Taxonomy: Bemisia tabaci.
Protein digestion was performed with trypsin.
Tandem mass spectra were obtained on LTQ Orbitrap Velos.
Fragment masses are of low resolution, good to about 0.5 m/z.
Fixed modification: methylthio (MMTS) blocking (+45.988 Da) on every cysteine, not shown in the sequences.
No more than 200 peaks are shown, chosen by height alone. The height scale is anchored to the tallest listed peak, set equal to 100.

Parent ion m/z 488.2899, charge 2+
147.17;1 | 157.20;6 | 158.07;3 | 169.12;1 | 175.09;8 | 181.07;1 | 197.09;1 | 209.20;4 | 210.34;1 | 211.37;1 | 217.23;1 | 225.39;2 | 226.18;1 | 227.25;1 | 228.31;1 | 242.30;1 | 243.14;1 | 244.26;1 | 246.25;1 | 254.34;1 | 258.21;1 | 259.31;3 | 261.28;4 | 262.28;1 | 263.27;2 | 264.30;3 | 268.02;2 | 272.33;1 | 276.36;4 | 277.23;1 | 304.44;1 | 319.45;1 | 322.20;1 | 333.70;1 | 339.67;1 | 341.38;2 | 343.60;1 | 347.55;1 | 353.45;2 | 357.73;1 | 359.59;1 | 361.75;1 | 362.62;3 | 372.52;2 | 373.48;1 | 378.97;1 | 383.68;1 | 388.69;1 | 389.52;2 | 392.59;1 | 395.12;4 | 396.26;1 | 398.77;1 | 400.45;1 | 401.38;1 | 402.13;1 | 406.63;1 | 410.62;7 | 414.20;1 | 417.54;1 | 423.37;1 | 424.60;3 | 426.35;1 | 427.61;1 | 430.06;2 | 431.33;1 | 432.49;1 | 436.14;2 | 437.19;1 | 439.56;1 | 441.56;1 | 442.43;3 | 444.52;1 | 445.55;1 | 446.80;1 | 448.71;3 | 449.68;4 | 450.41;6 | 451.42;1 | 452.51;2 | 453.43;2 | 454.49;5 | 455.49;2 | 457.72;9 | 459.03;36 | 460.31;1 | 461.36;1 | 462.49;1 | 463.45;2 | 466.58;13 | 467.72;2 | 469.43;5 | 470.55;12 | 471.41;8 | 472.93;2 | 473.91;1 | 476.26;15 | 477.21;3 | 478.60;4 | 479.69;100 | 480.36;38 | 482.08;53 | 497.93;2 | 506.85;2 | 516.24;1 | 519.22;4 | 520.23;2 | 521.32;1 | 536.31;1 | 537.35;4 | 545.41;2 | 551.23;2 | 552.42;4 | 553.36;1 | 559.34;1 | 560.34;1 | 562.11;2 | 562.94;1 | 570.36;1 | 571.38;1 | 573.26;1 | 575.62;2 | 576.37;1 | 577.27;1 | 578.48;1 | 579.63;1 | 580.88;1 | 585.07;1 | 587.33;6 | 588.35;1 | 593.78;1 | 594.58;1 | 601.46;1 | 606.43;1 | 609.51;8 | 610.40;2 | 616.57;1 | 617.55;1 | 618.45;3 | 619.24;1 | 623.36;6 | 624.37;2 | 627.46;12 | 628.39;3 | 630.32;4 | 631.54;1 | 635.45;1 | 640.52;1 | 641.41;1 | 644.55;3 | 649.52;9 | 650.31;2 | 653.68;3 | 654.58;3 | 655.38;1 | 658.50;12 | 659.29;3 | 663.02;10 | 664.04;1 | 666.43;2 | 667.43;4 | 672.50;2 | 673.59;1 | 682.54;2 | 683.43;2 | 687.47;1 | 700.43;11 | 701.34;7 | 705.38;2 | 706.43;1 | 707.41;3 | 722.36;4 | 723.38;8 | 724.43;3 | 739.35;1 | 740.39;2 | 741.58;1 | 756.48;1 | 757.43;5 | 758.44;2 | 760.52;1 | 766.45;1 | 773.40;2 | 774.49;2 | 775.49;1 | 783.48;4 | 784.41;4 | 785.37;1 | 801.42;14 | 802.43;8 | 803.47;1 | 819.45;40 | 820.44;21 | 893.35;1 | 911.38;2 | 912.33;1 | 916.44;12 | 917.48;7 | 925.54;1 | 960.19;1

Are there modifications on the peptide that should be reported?
None to report.

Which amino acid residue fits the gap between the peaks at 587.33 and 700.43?
Peak-to-peak difference 113.10; matches leucine or isoleucine (L/I), residue mass 113.08.

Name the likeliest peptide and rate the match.
RPVAYLTR (almost certain, 99%)

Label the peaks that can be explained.
| m/z | ion |
|---|---|
| 479.69 | prec-H2O++ |
| 819.45 | y7+ |
| 820.44 | y7+ isotope |
| 801.42 | b7+ |
| 700.43 | b6+ |
| 175.09 | y1+ |
| 701.34 | b6+ isotope |
| 623.36 | y5+ |
| 587.33 | b5+ |
| 722.36 | y6+ |
| 783.48 | b7-H2O+ |
| 552.42 | y4+ |
| 683.43 | b6-NH3+ |
| 624.37 | y5+ isotope |
| 588.35 | b5+ isotope |
| 553.36 | y4+ isotope |

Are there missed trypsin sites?
It has none.

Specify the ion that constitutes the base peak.
m/z 479.69 is due to prec-H2O++, that is, the whole peptide after loss of water.

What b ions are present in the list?
b5, b6 and b7.